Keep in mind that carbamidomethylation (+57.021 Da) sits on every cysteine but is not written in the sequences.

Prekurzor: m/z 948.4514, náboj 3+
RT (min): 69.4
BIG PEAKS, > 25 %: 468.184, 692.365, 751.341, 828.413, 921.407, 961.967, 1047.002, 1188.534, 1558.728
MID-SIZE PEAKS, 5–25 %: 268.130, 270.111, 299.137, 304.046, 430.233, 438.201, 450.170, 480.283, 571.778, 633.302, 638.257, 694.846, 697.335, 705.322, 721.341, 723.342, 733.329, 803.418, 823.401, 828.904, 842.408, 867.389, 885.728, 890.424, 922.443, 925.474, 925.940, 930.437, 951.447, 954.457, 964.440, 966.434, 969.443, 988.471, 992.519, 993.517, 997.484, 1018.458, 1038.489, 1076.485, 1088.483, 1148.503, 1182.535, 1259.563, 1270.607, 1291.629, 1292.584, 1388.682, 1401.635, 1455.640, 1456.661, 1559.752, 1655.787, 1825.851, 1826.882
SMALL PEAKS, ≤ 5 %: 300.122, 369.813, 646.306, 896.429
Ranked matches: no peptide assigned

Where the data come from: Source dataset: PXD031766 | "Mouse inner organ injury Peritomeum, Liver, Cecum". Taxon: Mus musculus. Experimental condition: strain: C57BL/6J; genotype: wild type; material: peritoneum; site: original labeled patch; treatment: surface matrix labeling with NHS-biotin and distant injury; time: 24 hours post injury; extract: streptavidin pulldown of biotin-labeled matrix. The peptides result from digestion with trypsin. Spectra from Q Exactive HF, fragmentation method HCD.